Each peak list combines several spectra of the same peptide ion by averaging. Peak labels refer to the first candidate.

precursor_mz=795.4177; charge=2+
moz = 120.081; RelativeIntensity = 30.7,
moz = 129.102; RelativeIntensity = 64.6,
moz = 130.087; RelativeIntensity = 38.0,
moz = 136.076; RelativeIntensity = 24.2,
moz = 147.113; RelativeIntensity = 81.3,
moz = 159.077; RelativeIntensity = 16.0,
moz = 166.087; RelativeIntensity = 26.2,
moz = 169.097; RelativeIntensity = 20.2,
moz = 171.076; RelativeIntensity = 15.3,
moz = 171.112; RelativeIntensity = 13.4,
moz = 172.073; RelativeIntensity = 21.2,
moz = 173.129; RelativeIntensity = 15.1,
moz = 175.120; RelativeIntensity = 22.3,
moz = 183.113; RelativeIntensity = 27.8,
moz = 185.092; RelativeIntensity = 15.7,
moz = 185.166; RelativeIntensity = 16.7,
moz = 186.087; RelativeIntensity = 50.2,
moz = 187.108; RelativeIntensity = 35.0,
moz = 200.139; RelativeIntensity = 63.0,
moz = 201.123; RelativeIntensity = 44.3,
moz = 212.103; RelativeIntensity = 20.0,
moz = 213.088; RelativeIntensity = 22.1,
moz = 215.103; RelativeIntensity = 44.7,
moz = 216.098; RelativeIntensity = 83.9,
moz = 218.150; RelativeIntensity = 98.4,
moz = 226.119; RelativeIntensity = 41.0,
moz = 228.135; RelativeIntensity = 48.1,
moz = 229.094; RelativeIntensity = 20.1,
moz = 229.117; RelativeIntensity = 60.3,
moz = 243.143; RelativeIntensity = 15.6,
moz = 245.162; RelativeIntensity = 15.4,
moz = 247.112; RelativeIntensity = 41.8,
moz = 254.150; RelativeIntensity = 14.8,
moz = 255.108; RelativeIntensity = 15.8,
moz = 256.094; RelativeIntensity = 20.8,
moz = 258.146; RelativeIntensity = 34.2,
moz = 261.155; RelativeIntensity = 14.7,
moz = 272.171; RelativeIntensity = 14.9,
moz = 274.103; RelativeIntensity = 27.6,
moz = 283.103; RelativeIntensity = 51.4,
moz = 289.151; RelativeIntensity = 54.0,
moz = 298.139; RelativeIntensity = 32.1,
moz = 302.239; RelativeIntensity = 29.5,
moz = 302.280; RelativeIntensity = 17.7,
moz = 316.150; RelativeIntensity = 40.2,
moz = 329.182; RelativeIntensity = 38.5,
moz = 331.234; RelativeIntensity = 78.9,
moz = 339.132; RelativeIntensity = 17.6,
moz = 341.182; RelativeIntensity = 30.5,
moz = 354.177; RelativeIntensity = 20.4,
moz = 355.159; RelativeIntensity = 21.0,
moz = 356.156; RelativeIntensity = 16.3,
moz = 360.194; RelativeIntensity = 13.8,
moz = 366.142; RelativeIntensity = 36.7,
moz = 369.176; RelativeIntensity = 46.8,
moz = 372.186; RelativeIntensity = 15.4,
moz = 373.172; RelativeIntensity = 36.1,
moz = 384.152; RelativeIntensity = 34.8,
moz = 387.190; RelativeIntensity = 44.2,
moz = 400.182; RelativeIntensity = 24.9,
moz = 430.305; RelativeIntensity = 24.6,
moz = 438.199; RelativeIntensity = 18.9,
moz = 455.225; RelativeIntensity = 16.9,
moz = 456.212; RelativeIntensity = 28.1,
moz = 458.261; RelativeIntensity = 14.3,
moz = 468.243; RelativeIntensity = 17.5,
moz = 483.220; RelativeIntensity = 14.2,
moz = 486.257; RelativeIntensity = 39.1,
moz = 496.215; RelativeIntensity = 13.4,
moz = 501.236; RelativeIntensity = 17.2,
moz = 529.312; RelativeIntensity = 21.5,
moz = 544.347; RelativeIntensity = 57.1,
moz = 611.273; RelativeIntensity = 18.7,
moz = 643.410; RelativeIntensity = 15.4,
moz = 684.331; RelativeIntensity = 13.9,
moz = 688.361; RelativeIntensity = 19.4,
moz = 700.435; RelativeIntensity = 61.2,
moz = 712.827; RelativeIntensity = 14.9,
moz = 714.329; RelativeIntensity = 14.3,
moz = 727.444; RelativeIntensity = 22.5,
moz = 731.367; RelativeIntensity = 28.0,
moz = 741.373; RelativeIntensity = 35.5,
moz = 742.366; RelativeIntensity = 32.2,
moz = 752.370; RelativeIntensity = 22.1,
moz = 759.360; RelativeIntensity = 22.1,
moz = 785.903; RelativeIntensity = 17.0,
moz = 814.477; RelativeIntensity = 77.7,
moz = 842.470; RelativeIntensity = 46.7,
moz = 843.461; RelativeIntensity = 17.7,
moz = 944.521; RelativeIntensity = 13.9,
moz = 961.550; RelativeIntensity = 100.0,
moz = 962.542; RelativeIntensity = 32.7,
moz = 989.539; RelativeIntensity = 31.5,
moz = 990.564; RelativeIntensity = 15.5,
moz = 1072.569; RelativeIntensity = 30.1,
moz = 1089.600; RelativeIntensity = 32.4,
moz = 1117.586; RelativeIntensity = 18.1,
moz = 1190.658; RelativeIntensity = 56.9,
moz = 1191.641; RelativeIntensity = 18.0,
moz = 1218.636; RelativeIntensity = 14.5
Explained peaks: 147.113 y1 | 218.150 y2 | 331.234 y3 | 430.305 y4 | 544.347 y5 | 643.410 y6 | 700.435 y7 | 814.477 y8 | 961.550 y9 | 1089.600 y10 | 1218.636 y11 | 187.108 b2 | 372.186 b4 | 501.236 b5 | 129.102 y1-18 | 130.087 y1-17 | 200.139 y2-18 | 201.123 y2-17 | 944.521 y9-17 | 1072.569 y10-17 | 169.097 b2-18 | 226.119 b3-18 | 354.177 b4-18 | 355.159 b4-17 | 483.220 b5-18 | 611.273 b6-18 | 120.081 imm(F) | 962.542 y9 13C
Proposed sequence: VSGQT(+27.99)QFNGVNVLAK (prob. 0.45); (+27.99)-VSGQTQFNGVNVLAK (prob. 0.35); VS(+27.99)GQTQFNGVNVLAK (prob. 0.15)
Protein match: Flagellin (fliC, P04949) | Protein positions: 126-140 | Protein's organism: Escherichia coli

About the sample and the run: Sample source (organism): Escherichia coli. Fragmentation = HCD.